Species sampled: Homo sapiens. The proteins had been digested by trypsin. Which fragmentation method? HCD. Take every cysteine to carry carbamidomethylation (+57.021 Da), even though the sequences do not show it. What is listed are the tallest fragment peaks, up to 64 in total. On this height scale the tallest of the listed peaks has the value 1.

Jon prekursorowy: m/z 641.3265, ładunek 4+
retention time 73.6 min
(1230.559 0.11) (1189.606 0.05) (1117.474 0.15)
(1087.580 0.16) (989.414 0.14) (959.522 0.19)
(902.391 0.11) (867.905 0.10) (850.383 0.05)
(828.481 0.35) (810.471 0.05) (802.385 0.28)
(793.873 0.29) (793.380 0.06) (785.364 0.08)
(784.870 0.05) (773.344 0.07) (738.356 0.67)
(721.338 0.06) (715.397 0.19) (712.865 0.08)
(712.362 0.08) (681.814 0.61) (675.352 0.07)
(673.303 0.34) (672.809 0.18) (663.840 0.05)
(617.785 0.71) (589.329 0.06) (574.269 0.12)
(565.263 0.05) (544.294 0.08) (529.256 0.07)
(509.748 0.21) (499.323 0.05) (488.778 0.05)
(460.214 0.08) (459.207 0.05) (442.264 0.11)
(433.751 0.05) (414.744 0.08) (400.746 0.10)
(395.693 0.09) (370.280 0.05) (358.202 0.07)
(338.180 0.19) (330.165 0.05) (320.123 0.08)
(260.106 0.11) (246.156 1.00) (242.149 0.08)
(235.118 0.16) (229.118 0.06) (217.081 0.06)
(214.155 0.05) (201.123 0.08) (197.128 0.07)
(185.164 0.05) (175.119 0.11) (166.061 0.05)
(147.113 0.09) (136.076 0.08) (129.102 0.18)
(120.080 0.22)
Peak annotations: 175.119 (y_1), 246.156 (y_2), 675.352 (y_6), 338.180 (y_6(2+)), 395.693 (y_7(2+)), 460.214 (y_8(2+)), 509.748 (y_9(2+)), 574.269 (y_10(2+)), 617.785 (y_11(2+)), 681.814 (y_12(2+)), 738.356 (y_13(2+)), 802.385 (y_14(2+)), 867.905 (y_15(2+)), 129.102 (b_2(2+)), 370.280 (b_3), 499.323 (b_4), 715.397 (b_6), 358.202 (b_6(2+)), 828.481 (b_7), 414.744 (b_7(2+)), 959.522 (b_8), 1087.580 (b_9), 544.294 (b_9(2+)), 902.391 (y_8-NH3), 565.263 (y_10-H2O(2+)), 672.809 (y_12-H2O(2+)), 673.303 (y_12-NH3(2+)), 793.380 (y_14-H2O(2+)), 793.873 (y_14-NH3(2+)), 810.471 (b_7-H2O), 201.123 (int. DL-CO), 214.155 (int. QL-CO), 217.081 (int. TD), 229.118 (int. DL), 242.149 (int. QL), 260.106 (int. MQ), 330.165 (int. TDL), 459.207 (int. LETD)
Match: KKLETDLMQLQSEVEDASRDAR 99%
Elemental formula: C105H180N32O40S
Precursor mass error: +0.5 ppm
Protein: Myosin-3 (MYH3, P11055)
Protein positions: 1729-1750
Neutral mass: 2561.277 Da
Order not shown by the fragments: T5-D6, A17-D20